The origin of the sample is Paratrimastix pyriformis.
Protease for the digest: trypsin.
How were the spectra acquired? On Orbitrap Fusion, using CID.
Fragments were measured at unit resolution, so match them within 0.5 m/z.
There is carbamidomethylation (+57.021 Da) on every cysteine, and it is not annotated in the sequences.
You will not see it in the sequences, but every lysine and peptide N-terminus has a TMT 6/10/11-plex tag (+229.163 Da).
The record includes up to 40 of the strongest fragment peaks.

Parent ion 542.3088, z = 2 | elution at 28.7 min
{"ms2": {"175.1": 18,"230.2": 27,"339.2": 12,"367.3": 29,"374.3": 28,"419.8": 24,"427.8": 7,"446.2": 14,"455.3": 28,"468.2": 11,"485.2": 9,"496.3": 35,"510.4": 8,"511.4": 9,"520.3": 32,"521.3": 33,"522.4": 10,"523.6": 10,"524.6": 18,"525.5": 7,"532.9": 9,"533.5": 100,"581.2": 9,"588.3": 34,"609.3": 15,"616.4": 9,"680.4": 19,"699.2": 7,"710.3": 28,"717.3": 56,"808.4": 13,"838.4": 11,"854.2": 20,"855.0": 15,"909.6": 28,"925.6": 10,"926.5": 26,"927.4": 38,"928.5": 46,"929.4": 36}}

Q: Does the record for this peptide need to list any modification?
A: No reportable modification.

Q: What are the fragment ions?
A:
175.1,y1 +R
588.3,y5
717.3,y6 +E
367.3,b1 +H
496.3,b2 +E
609.3,b3 +L
680.4,b4 +A
808.4,b5 +Q
909.6,b6 +T
455.3,b6^2
699.2,y6-H2O
339.2,a1
468.2,a2
581.2,a3
533.5,p-H2O^2

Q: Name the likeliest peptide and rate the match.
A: HELAQTR
Conf.: 0.99

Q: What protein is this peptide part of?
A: TRAF-type domain-containing protein (PAPYR_12042, A0ABQ8U582), residues 486 to 492.

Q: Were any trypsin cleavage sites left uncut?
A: None.

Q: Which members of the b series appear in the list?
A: b1, b2, b3, b4, b5 and b6.